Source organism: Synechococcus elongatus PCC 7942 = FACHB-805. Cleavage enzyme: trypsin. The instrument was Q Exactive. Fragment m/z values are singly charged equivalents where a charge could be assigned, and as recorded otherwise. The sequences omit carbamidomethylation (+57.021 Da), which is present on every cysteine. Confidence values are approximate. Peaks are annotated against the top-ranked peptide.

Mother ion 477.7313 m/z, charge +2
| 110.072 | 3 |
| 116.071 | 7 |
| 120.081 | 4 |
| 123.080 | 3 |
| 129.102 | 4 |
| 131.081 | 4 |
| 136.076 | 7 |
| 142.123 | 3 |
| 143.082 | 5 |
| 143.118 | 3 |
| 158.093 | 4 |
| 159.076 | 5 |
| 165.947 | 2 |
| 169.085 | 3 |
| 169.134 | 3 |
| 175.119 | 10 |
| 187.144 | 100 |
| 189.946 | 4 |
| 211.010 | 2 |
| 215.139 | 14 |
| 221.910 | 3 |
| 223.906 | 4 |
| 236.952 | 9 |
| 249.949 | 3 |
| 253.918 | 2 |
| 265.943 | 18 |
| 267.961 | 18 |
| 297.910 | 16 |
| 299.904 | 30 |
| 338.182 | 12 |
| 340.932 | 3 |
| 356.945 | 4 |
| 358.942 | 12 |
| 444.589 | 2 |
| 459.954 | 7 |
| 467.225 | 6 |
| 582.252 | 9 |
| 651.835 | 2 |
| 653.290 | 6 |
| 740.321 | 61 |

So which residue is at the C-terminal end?
Arginine, R.

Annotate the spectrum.
187.144: a2; 740.321: y6; 215.139: b2; 338.182: y2; 175.119: y1; 582.252: y4; 136.076: immonium Y; 653.290: y5; 467.225: y3; 159.076: int. SA; 158.093: y1-NH3; 131.081: int. SA-CO

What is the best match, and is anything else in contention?
  TLSADEYR (prob. 0.99)

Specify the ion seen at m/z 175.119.
The peak at m/z 175.119 is assigned to y1, which represents the last residue (R), charge 1+.

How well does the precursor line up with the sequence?
The calculated m/z comes out at 477.7300, for an error of +2.7 ppm.

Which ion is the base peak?
At m/z 187.144: a2, corresponding to the first 2 residues (TL), charge 1+, minus CO.

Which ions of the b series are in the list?
b2.